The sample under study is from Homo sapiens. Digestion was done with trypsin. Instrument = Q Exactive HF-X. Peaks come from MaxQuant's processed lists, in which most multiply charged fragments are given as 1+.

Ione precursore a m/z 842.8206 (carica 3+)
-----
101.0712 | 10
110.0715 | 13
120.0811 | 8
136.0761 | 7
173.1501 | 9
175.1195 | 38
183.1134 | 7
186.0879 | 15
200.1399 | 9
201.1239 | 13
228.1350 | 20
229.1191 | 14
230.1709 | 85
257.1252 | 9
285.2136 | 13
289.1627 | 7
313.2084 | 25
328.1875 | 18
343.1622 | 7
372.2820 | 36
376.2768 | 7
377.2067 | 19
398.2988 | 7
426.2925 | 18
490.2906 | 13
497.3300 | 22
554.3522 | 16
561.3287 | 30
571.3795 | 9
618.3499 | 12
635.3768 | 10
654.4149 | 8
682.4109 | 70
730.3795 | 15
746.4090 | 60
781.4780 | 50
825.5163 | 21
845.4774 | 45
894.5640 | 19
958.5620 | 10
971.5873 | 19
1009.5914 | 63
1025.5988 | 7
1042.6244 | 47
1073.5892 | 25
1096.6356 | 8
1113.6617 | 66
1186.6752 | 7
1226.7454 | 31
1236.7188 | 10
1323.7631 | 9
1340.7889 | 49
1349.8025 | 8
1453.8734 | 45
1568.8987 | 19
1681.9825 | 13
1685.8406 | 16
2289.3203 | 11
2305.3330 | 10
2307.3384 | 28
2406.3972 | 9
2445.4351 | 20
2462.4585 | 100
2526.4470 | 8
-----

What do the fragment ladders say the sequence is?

Given a precursor m/z of 842.8206 and a charge of 3+, the neutral mass equals 2525.440 Da.

Take water plus a proton (19.018) as the start and read the y series from the C-terminus:
y1 175.1195: +156.1017 = R
y2 289.1627: +114.0432 = N
y 971.5873: +682.4246 = residues not identified by this step
y 1042.6244: +71.0371 = A
y 1113.6617: +71.0373 = A
y 1226.7454: +113.0837 = L/I
y 1340.7889: +114.0435 = N
y 1453.8734: +113.0845 = L/I
y 1568.8987: +115.0253 = D
y 1681.9825: +113.0838 = L/I
How far from the last y ion to MH+? 844.46 = residues not identified by this step

b-ion ladder, read starting at the N-terminus, from a single proton (1.007):
b1 377.2067: +376.1994 = M(+15.99) with the terminal +229.16
b2 490.2906: +113.0839 = L/I
b3 561.3287: +71.0381 = A
b4 618.3499: +57.0212 = G
b5 746.4090: +128.0591 = Q
b6 845.4774: +99.0684 = V
b7 958.5620: +113.0846 = L/I
b8 1073.5892: +115.0272 = D
b9 1186.6752: +113.0860 = L/I

From these steps alone: [TMT6plex]-M[Oxidation]LAGQVLDLNLAA[682.4246]NR. Leu and Ile weigh the same, so both are written L.

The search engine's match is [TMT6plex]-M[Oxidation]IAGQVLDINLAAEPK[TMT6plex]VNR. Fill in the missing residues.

682.4246 = EPK[TMT6plex]V (calculated 682.422)
The peptide's calculated mass is 2525.441 Da.

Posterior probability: 99%
Assignments:
y1 175.1195
y2 289.1627
y6 971.5873
y7 1042.6244
y8 1113.6617
y9 1226.7454
y10 1340.7889
y11 1453.8734
y12 1568.8987
y13 1681.9825
b1 377.2067
b2 490.2906
b3 561.3287
b4 618.3499
b5 746.4090
b6 845.4774
b7 958.5620
b8 1073.5892
b9 1186.6752
y5-NH3 825.5163
y7-NH3 1025.5988
y8-NH3 1096.6356
y10-NH3 1323.7631
b2-CH4SO 426.2925
b3-CH4SO 497.3300
b4-CH4SO 554.3522
b5-CH4SO 682.4109
b6-CH4SO 781.4780
b7-CH4SO 894.5640
b8-CH4SO 1009.5914
b10-CH4SO 1236.7188
b11-CH4SO 1349.8025
p 2526.4470
GQ internal 186.0879
QV-CO internal 200.1399
LD-CO internal 201.1239
QV internal 228.1350
LD internal 229.1191
AGQ internal 257.1252
VLD internal 328.1875
DIN internal 343.1622
K[TMT6plex]VN internal 571.3795
Q immonium 101.0712
cleaved tag 230.1709